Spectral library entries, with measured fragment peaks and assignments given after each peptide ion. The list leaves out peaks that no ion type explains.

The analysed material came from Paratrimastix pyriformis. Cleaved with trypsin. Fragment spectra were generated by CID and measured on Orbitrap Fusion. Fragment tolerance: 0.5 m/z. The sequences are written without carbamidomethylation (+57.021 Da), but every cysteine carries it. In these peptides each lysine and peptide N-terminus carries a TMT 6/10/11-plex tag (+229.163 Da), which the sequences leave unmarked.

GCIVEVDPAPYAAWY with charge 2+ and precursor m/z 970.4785
351.17 10 y2-17
368.14 20 y2
369.12 6 y2 isotope
439.20 5 y3
560.41 9 b3
659.28 7 b4
770.60 47 y6 or b5-18
887.41 100 b6
888.48 50 b6 isotope
938.41 20 y8
939.33 15 y8 isotope
961.77 10 p-18^2
1002.42 23 b7
1053.46 53 y9
1170.67 46 b9
1430.89 6 b11
1501.69 15 b12
1572.87 22 b13
Confidence: 0.99